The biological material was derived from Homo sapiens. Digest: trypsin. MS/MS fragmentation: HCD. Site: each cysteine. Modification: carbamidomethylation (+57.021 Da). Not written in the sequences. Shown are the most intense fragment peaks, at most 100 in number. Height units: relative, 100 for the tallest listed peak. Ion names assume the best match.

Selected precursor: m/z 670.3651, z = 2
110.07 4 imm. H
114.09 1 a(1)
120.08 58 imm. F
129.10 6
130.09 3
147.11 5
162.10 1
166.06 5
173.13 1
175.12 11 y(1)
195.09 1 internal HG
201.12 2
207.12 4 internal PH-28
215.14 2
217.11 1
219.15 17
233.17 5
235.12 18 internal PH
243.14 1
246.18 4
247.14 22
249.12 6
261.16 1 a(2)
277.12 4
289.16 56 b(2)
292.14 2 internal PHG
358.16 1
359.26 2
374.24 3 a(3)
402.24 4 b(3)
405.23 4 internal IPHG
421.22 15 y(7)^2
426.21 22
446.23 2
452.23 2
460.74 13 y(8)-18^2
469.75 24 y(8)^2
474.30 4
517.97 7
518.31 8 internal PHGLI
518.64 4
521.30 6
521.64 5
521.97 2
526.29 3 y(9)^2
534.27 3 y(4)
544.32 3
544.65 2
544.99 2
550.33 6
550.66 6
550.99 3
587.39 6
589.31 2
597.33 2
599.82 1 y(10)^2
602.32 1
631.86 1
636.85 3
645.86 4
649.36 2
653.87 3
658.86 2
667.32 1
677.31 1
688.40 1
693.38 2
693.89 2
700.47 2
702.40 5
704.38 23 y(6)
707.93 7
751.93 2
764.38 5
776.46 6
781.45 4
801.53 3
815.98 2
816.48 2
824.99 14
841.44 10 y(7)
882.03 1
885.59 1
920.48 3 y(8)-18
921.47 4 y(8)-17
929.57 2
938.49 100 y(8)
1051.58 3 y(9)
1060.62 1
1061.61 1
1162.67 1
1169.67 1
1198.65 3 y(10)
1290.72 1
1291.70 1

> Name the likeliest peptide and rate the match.
(+42.01)-VFIPHGLIMDR
Confidence in the match: 0.99

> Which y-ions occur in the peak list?
y1, y4, y6, y7, y8, y9 and y10.

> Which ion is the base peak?
m/z 938.49 is labelled y(8), which refers to the last 8 residues (PHGLIMDR), charge 1+.

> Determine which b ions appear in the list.
b2 and b3.

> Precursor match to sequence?
The calculated m/z comes out at 670.3632, for an error of +2.8 ppm.